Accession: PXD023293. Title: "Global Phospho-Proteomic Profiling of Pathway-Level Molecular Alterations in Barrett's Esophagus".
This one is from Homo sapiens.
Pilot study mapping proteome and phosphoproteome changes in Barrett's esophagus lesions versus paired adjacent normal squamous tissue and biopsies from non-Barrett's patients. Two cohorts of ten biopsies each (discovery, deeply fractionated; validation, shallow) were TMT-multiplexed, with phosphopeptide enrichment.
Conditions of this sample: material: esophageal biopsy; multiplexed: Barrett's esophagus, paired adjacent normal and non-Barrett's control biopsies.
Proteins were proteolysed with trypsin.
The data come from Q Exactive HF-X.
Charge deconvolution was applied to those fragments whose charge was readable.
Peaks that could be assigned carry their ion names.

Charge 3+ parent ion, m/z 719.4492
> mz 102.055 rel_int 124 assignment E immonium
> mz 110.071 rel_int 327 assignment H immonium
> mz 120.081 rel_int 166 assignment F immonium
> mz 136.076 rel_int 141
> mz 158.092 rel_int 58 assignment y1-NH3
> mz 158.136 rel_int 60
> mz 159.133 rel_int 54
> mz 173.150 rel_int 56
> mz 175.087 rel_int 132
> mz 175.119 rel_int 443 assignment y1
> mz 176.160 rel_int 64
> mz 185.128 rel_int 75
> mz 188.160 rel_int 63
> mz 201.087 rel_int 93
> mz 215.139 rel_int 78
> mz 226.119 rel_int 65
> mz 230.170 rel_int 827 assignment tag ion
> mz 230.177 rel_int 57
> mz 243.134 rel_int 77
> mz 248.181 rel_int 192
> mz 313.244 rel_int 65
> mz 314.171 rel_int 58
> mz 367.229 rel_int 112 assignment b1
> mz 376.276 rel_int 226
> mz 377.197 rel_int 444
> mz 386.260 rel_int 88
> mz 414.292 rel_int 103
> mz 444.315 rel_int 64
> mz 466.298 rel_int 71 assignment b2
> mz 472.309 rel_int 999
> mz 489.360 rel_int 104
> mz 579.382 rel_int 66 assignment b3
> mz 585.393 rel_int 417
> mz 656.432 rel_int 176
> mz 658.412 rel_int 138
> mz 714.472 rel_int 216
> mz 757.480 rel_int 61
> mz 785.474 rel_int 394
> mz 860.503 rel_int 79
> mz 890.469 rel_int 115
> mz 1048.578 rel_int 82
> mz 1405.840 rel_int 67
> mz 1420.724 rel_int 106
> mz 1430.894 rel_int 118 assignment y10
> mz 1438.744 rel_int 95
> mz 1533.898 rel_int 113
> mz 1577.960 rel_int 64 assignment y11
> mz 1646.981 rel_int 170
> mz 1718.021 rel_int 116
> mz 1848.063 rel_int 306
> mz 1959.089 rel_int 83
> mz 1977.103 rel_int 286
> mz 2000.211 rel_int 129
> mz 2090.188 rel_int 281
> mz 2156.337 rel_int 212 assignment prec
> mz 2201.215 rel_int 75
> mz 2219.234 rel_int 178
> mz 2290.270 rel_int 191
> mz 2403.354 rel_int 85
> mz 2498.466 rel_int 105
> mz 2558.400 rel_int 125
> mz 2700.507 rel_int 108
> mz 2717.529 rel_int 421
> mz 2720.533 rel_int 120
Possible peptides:
* (tmt)-HVLFPLK(tmt)SEFVILR (high, 90%)
Elemental formula: C99[13C]8H172N22[15N]2O22; Matched intensity: 24%; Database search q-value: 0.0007; Protein match: Tyrosine--tRNA ligase, cytoplasmic (YARS1, P54577); Position in protein: 266-279; Protein's organism: Homo sapiens; Neutral mass: 2155.326 Da; Residues the ladder does not order: P5-L13